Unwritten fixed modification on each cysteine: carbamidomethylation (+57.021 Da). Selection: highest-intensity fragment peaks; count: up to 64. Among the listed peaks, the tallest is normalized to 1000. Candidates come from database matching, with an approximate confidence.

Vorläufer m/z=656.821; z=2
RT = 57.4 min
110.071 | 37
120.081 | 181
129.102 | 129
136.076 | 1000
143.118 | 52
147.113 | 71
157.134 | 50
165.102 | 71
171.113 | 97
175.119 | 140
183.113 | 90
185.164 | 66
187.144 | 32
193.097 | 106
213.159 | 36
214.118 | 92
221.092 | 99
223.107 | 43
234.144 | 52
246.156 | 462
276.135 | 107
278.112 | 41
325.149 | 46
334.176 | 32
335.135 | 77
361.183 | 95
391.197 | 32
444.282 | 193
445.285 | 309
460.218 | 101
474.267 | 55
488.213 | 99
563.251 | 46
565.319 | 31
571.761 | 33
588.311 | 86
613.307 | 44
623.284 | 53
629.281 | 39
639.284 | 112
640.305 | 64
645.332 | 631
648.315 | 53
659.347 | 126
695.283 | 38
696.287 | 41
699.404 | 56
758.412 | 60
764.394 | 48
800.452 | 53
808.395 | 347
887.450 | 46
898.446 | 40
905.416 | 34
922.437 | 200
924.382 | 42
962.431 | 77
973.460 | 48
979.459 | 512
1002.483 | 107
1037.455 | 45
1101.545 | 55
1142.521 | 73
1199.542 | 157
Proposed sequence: LGYGNYGNLDAR
Assignment confidence: confident, 99%
Modifications: none | Monoisotopic mass: 1311.6208 Da | Intensity explained: 61% | Bond coverage: 11 of 11 | Neutral mass: 1311.627 Da | Order not fixed by the main ion series: none
Assignments:
110.071 | 37 [?]
120.081 | 181 [?]
129.102 | 129 [?]
136.076 | 1000 [immonium Y]
143.118 | 52 [a2]
147.113 | 71 [?]
157.134 | 50 [?]
165.102 | 71 [?]
171.113 | 97 [b2]
175.119 | 140 [y1]
183.113 | 90 [?]
185.164 | 66 [?]
187.144 | 32 [?]
193.097 | 106 [int GY-CO]
213.159 | 36 [?]
214.118 | 92 [?]
221.092 | 99 [int GY]
223.107 | 43 [?]
234.144 | 52 [?]
246.156 | 462 [y2]
276.135 | 107 [?]
278.112 | 41 [int NY]
325.149 | 46 [?]
334.176 | 32 [b3]
335.135 | 77 [int YGN]
361.183 | 95 [y3]
391.197 | 32 [b4]
444.282 | 193 [?]
445.285 | 309 [?]
460.218 | 101 [?]
474.267 | 55 [y4]
488.213 | 99 [b5-NH3]
563.251 | 46 [y10-NH3(2+)]
565.319 | 31 [?]
571.761 | 33 [y10(2+)]
588.311 | 86 [y5]
613.307 | 44 [?]
623.284 | 53 [?]
629.281 | 39 [?]
639.284 | 112 [?]
640.305 | 64 [?]
645.332 | 631 [y6]
648.315 | 53 [?]
659.347 | 126 [?]
695.283 | 38 [?]
696.287 | 41 [?]
699.404 | 56 [?]
758.412 | 60 [?]
764.394 | 48 [?]
800.452 | 53 [?]
808.395 | 347 [y7]
887.450 | 46 [?]
898.446 | 40 [?]
905.416 | 34 [y8-NH3]
922.437 | 200 [y8]
924.382 | 42 [?]
962.431 | 77 [y9-NH3]
973.460 | 48 [?]
979.459 | 512 [y9]
1002.483 | 107 [?]
1037.455 | 45 [?]
1101.545 | 55 [?]
1142.521 | 73 [y10]
1199.542 | 157 [y11]

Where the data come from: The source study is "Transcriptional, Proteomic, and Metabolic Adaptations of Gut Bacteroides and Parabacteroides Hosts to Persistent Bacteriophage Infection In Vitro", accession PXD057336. Peptides were produced with trypsin as the protease. Data were collected with HCD fragmentation on Orbitrap Exploris 480.